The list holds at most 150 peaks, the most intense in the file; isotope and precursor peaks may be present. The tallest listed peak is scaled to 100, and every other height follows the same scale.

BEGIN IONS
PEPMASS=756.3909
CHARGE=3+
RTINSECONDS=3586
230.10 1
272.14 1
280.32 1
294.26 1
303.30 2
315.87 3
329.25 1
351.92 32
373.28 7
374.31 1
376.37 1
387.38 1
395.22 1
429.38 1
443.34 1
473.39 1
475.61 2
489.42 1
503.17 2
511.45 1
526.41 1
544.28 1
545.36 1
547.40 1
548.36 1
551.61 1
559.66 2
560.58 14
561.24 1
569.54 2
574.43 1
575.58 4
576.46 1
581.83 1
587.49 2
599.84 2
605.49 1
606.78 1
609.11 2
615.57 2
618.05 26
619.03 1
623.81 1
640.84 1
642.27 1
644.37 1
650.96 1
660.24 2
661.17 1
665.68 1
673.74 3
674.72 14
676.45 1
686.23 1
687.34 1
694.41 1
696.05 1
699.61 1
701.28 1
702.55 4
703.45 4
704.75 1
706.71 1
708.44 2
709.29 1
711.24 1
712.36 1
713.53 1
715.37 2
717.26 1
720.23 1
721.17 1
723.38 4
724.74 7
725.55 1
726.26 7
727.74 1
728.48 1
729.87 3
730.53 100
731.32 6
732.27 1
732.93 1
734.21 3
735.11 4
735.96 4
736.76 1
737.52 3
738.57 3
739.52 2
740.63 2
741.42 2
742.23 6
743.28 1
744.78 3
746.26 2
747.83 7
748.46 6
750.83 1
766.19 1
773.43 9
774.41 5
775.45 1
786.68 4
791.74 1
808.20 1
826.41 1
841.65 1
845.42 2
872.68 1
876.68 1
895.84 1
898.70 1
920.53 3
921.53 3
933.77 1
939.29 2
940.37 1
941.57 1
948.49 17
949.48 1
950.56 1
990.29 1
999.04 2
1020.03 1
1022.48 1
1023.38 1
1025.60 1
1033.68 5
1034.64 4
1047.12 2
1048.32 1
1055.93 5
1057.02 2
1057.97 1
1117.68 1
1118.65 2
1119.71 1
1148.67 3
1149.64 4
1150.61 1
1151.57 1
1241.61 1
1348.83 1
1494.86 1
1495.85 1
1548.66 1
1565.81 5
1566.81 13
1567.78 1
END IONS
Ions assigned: y3 +TPR (373.28); y7 (773.43); y8 +F (920.53); y9 +L (1033.68); y10 +D (1148.67); y14 (1565.81); b2 +(+229.16)-K(+229.16)N(+0.98) (702.55); b2++ (351.92); b6++ (560.58); b7++ +D (618.05); b8++ +L (674.72); y3 M+1 (374.31)
Peptide: (+229.16)-K(+229.16)N(+0.98)SSQDDLFPTSDTPR
Confidence: 98%
Modifications: a TMT 6/10/11-plex tag on the N-terminus, a TMT 6/10/11-plex tag on K1 and deamidation on N2
Molecular formula: C91[13C]8H157N23[15N]2O35
Precursor mass error: +1.1 ppm
Explained intensity: 26%
Backbone bonds with an ion: 6 of 15
Protein: RNA polymerase II-associated protein 3 (RPAP3, Q9H6T3)
Residues: 478-493
Observed mass: 2266.151 Da

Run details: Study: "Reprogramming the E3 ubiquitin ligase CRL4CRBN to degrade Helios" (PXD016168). The analysed material came from Homo sapiens. Sample details: run type: fraction series; strain: Jurkat; material: cells; health: T-cell acute lymphoblastic leukemia cell line; time: 4 hours; tmt channels: vehicle (DMSO) x3, ALV1 1 µM, ALV2 1 µM; fraction: 15. Cleavage enzyme: trypsin. Instrument: Orbitrap Fusion Lumos (fragmentation by CID). Expect fragment mass errors of up to 0.5 m/z.